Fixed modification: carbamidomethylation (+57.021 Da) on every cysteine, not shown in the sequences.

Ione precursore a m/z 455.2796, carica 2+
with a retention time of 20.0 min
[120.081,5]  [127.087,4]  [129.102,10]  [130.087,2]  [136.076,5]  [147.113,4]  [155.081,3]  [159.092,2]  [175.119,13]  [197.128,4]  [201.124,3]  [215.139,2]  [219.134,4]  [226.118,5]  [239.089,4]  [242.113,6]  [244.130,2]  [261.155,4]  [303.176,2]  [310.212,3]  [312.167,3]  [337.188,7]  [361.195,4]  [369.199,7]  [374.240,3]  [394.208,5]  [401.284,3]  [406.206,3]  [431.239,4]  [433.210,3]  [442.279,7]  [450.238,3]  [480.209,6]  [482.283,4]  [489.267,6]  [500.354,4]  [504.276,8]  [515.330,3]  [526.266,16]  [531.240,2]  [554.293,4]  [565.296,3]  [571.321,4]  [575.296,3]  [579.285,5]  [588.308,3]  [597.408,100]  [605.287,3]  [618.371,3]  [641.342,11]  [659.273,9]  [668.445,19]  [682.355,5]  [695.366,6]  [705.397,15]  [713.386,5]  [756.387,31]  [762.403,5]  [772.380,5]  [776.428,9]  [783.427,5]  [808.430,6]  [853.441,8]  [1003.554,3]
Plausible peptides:
* SGPAPVLIR | high
Modifications: none
Formula: C41H72N12O11
Theoretical neutral mass: 908.5444 Da
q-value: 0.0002
Protein: Hydroxyproline O-arabinosyltransferase-like domain-containing protein (CHLRE_12g531450v5, A8IVX4)
Taxon: Chlamydomonas reinhardtii
Observed mass: 908.545 Da
Order taken from the database: S1-P3
Ions assigned:
175.119,y1
226.118,internal GPA
242.113,b3
310.212,internal PVL
401.284,y3
500.354,y4
597.408,y5
668.445,y6

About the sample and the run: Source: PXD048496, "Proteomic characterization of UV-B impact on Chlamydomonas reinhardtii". Sample from Chlamydomonas reinhardtii. Conditions of this sample: material: cells, membrane-enriched pellet; treatment: control (UV-B blocked); time: 16 h; medium: High Salt Medium. Peptides were generated by digestion with trypsin. Run on Q Exactive HF.